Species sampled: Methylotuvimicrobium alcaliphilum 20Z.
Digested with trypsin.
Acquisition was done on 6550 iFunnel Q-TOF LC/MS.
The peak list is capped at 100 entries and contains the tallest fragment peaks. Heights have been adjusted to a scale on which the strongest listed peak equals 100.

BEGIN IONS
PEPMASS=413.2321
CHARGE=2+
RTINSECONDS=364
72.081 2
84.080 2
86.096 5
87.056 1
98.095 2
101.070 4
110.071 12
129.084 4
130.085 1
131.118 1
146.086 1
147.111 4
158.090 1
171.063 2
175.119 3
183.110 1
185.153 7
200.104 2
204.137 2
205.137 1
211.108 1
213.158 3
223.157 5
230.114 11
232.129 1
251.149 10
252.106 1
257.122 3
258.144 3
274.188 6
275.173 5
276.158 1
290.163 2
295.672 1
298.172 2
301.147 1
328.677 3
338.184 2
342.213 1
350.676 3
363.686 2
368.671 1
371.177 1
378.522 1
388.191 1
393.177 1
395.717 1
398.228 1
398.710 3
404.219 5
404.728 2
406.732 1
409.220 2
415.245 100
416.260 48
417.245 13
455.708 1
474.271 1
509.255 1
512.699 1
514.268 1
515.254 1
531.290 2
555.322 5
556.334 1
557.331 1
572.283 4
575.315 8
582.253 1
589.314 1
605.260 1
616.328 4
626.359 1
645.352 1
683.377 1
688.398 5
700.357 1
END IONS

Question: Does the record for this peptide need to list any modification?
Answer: No.

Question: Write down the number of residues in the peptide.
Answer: 7 residues in total.

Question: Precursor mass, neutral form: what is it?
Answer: 824.450 Da, from (m/z − 1.00728) × 2.

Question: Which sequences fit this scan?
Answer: HLTAEVR (prob. 99%)

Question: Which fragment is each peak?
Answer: Imm-V 72.081, Imm-L/I 86.096, Imm-H 110.071, y1-NH3 158.090, y1 175.119, a2 223.157, b2 251.149, y2 274.188, y4 474.271, y5 575.315, y6 688.398

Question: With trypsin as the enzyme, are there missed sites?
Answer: None were missed.

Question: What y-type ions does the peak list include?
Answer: y1, y2, y4, y5 and y6.

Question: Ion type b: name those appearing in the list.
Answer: b2.

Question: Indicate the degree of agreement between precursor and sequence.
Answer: Compared with the calculated m/z (413.2325), the error amounts to -1.0 ppm.